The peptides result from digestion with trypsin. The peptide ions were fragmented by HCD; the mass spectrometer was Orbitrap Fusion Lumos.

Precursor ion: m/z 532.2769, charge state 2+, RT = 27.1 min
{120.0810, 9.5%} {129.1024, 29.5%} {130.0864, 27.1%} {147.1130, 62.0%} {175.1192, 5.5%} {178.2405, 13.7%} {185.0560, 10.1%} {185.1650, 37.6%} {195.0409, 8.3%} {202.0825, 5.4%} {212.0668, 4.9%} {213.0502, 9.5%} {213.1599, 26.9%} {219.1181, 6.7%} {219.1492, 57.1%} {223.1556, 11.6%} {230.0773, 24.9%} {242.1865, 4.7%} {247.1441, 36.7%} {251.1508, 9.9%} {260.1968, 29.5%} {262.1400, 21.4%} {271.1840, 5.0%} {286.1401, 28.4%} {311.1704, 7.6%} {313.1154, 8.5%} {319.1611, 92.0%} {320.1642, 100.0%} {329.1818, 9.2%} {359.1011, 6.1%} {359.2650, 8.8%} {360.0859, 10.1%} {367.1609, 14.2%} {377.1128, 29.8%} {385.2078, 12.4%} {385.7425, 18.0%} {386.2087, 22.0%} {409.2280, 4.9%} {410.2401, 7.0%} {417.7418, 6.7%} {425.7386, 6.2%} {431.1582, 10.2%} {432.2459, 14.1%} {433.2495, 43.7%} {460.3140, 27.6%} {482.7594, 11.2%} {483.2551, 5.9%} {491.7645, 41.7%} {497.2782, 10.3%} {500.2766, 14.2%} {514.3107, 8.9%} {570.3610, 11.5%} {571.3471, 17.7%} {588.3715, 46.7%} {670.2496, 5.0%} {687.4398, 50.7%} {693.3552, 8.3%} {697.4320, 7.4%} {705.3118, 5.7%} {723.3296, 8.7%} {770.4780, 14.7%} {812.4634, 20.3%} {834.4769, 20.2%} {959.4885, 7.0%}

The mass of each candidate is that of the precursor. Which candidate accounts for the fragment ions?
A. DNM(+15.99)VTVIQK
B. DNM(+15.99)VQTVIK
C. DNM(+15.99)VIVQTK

B fits best. Matched b and y ion counts: 7 for A, 10 for B and 7 for C.

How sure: 0.99
Fragment matches: 147.11: y1, 687.44: y6, 588.37: y5, 377.11: b3, 260.20: y2, 129.10: y1-H2O, 460.31: y4, 130.09: y1-NH3, 230.08: b2, 834.48: y7, 385.74: y7-CH4SO++, 571.35: y5-NH3, 770.48: y7-CH4SO, 500.28: prec-CH4SO++, 570.36: y5-H2O, 360.09: b3-NH3, 213.05: b2-NH3, 329.18: internal VQT, 359.27: y3, 313.12: b3-CH4SO, 311.17: internal VQT-H2O, 417.74: y7++, 359.10: b3-H2O, 202.08: a2, 212.07: b2-H2O, 409.23: y7-NH3++, 242.19: y2-H2O